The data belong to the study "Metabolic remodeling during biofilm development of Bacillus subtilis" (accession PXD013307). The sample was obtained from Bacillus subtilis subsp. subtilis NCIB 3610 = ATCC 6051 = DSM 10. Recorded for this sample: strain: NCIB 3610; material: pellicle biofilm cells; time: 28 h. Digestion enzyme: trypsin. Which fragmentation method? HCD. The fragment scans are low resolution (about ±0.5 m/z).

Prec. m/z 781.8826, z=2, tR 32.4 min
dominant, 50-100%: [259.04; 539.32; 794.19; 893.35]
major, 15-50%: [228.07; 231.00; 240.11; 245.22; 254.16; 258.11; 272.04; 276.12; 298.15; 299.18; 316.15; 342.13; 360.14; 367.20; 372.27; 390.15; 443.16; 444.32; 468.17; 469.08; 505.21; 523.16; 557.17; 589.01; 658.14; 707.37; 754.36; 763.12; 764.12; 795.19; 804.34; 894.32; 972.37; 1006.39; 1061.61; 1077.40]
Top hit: EELNAIVSSDDATAK
Confidence in the match: confident, 99%
Elemental formula: C64H107N17O28; Mass error: +2.2 ppm; Backbone bonds with an ion: 8 of 14
Annotated peaks:
ion	m/z
a2	231.00
b2	259.04
b3 or y4-18	372.27
y4	390.15
b4-18	468.17
b4-17	469.08
y5	505.21
y11(2+)	539.32
b5	557.17
y7	707.37
y8	794.19
y8 isotope	795.19
y9	893.35
y9 isotope	894.32
y10	1006.39
y11	1077.40